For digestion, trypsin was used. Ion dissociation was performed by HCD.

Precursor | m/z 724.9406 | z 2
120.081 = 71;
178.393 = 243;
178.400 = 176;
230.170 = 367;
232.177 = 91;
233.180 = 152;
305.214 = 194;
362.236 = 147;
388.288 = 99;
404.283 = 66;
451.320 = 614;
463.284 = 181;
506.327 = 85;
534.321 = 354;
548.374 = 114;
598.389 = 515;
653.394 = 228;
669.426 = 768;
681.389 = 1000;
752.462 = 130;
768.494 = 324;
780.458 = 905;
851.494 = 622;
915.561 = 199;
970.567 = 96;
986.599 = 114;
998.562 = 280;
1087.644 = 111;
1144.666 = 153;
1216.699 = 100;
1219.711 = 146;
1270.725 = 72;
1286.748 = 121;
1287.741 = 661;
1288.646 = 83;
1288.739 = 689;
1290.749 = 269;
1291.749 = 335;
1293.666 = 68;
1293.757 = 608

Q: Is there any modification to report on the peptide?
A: Yes. Modification list: a TMTpro tag on the N-terminus and a TMTpro tag on K8.

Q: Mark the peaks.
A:
* 451.320 = y1
* 598.389 = y2
* 669.426 = y3
* 768.494 = y4
* 915.561 = y5
* 986.599 = y6
* 1087.644 = y7
* 362.236 = b1
* 463.284 = b2
* 534.321 = b3
* 681.389 = b4
* 780.458 = b5
* 851.494 = b6
* 998.562 = b7
* 506.327 = a3
* 653.394 = a4
* 752.462 = a5
* 970.567 = a7
* 120.081 = Imm-F
* 305.214 = intact tag

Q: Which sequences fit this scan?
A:
#1 (+304.21)-GTAFVAFK(+304.21) - firm

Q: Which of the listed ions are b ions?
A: b1, b2, b3, b4, b5, b6 and b7.

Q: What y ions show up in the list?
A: y1, y2, y3, y4, y5, y6 and y7.